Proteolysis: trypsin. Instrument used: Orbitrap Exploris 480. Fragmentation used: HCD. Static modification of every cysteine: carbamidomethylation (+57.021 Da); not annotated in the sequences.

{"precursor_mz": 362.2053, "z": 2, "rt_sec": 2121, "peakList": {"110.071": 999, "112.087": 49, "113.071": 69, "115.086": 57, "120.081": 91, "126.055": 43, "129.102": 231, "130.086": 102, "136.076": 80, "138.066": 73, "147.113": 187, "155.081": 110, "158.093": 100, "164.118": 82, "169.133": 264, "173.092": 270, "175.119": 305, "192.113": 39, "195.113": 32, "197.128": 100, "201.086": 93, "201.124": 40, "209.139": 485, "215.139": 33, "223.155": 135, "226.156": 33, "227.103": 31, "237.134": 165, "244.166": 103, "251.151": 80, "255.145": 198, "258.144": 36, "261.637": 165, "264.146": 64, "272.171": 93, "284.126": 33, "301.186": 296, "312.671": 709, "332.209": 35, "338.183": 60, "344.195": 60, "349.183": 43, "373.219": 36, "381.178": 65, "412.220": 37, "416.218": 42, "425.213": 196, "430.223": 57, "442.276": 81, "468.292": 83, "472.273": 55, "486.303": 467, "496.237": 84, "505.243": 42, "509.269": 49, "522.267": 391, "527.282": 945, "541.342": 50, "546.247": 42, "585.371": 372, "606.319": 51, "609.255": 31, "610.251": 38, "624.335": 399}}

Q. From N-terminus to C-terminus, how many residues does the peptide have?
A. Length: 7 residues.

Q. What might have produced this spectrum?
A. VPPEGPK
Probability: 0.99
Lower-ranked matches: none

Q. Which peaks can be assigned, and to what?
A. 527.282 y5; 312.671 y6++; 624.335 y6; 301.186 y3; 169.133 a2; 129.102 y1-H2O; 147.113 y1; 244.166 y2; 130.086 y1-NH3; 197.128 b2; 381.178 PPEG internal; 264.146 y5++; 606.319 y6-H2O; 509.269 y5-H2O; 412.220 y4-H2O; 284.126 PEG internal; 226.156 y2-H2O